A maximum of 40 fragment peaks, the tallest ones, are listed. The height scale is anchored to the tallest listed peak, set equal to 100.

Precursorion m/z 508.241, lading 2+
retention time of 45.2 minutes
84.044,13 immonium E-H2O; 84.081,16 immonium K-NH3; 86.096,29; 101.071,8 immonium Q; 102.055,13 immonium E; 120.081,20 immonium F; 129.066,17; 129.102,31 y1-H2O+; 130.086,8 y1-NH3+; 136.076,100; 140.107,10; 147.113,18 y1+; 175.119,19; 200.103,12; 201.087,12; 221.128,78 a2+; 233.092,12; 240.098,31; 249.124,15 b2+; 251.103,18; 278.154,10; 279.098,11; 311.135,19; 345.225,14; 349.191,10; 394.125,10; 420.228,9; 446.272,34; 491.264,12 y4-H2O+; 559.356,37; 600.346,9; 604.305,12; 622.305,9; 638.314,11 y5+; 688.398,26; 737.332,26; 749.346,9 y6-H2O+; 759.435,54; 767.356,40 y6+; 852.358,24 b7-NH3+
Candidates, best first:
  TFEESFQK [0.90]
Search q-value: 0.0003
Protein: Carbamoyl-phosphate synthase [ammonia], mitochondrial (CPS1, P31327)
Position in protein: 804-811
Neutral mass: 1014.467 Da
Further peaks fit a co-eluting peptide: YDDMAAAMK, charge 2, m/z 508.21; its peaks: y2+ 278.154, b2+ 279.098, y3+ 349.191, b3+ 394.125, y4+ 420.228, y6+ 622.305, y7+ 737.332

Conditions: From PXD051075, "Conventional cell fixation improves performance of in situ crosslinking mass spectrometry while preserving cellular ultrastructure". Species listed for the study: Escherichia coli and Homo sapiens. Live, formaldehyde-fixed or fixed+permeabilized A549 cells labeled with 1 mM NHS ester for 30 min, Tris-quenched, formaldehyde reversed by boiling, SP3 cleanup, trypsin digest, C18 ZipTip; nanoLC C18 50 cm, Orbitrap Eclipse DDA stepped HCD. Experimental condition: strain: A549; material: cells; treatment: 4% formaldehyde fixation; dose: 1 mM labeling reagent; time: 30 min labeling; medium: Ham's F-12K with 10% FBS. Protein cleavage by trypsin. How were the spectra acquired? On Orbitrap Eclipse, using HCD.